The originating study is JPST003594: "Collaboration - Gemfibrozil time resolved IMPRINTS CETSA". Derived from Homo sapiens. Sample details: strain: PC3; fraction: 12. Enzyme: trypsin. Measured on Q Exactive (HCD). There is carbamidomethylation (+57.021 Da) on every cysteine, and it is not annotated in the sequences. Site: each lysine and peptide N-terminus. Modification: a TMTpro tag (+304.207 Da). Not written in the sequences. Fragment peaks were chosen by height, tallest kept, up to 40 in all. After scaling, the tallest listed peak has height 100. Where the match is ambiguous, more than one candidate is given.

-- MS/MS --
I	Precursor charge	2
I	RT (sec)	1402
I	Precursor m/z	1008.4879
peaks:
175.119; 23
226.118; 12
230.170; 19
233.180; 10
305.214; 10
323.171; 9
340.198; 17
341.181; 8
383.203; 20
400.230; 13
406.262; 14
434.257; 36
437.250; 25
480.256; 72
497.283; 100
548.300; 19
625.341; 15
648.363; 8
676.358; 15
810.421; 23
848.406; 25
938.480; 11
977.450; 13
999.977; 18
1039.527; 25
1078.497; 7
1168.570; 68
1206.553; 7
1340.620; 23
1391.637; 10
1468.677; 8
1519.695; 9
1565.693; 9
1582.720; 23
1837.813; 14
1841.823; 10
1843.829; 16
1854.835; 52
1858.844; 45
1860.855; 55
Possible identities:
1. ENQGDETQGQQPPQR, probability 99%
Mods: only the fixed ones
Elemental formula: C75[13C]7H131N25[15N]2O32
Monoisotopic mass: 2014.9629 Da
Precursor mass error: -0.8 ppm
Intensity explained: 70%
Order not shown by the fragments: G4-D5, G9-Q10, P13-Q14
Explained peaks:
175.119  y1
226.118  internal QP
305.214  cleaved tag
323.171  internal QPP
383.203  y3-NH3
400.230  y3
406.262  a1
434.257  b1
480.256  y4-NH3
497.283  y4
548.300  b2
625.341  y5
648.363  a3
676.358  b3
810.421  y7
848.406  b5
938.480  y8
977.450  b6
999.977  precursor-NH3²⁺
1039.527  y9
1078.497  b7
1168.570  y10
1206.553  b8
1340.620  y12
1391.637  b10
1468.677  y13
1519.695  b11
1565.693  y14-NH3
1582.720  y14